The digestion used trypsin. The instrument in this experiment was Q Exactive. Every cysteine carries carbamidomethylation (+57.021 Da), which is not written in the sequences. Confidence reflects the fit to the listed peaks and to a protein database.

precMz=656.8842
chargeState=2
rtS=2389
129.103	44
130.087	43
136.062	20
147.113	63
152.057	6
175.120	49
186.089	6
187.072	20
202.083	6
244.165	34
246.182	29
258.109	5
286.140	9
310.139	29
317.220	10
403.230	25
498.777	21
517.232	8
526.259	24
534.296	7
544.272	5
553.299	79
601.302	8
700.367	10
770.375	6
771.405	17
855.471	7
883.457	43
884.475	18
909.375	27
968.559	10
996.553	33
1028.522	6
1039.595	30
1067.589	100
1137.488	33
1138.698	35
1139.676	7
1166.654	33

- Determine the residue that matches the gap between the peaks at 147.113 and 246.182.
  A difference of 99.069 is observed; it matches valine (V), residue mass 99.068.

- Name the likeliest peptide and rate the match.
  SNLDRPSILAVK (near certain, 99%)

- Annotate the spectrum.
  147.113 is y1, 246.182 is y2, 317.220 is y3, 202.083 is b2, 770.375 is b7, 883.457 is b8, 996.553 is b9, 498.777 is b9++, 1067.589 is b10, 534.296 is b10++, 1166.654 is b11, 129.103 is y1-H2O, 130.087 is y1-NH3, 855.471 is a8, 968.559 is a9, 1039.595 is a10

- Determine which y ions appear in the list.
  y1, y2 and y3.

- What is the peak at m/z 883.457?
  Peak m/z 883.457 -> b8: the first 8 residues (SNLDRPSI), charge 1+.

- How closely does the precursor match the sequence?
  Referenced to the computed m/z of 656.8828, the error is +2.1 ppm.